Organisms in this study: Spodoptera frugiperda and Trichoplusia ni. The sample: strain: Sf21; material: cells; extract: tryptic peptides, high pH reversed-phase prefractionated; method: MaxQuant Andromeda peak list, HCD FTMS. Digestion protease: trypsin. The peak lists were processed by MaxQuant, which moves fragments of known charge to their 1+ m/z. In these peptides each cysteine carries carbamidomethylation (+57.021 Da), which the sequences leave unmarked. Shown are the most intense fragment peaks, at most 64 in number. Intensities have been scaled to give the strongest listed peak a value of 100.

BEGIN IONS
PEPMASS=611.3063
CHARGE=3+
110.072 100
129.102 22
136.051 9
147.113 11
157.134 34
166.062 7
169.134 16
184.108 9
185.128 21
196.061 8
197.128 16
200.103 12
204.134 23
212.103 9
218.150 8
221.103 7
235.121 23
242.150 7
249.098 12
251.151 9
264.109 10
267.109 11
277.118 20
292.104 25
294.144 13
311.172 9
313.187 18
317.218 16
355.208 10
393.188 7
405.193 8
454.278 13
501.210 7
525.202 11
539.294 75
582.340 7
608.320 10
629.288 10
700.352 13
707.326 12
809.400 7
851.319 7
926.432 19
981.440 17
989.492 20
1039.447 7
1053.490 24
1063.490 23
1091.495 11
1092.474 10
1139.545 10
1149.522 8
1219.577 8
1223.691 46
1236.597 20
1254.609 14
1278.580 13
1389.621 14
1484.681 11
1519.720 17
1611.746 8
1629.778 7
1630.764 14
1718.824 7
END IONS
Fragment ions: y1 +K at 147.11, y2 +A at 218.15, y3 +H at 355.21, y5 +PS at 539.29, y10 at 926.43, y11 +H at 1063.49, y13 +SQ at 1278.58, y15 +LQ at 1519.72, y17 +AQ at 1718.82, b2 +LA at 185.13, b3 +Q at 313.19, y1-H2O at 129.10, y14-NH3 at 1389.62, y16-H2O at 1629.78, y16-NH3 at 1630.76, a2 at 157.13, internal PSHA at 393.19, imm H at 110.07
Assignment: LAQLQSQHGGTGDPSHAK [99%]
Modifications: none | Theoretical neutral mass: 1830.8973 Da | Precursor mass error: -0.1 ppm | Intensity explained: 42% | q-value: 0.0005 | Source protein: Programmed cell death protein 5 (LOC118272795, A0A2H1WEE2) | Location: 14-31 | Organism: Spodoptera frugiperda | Residues the ladder does not order: L4-Q5, S6-Q7, G9-D13, P14-S15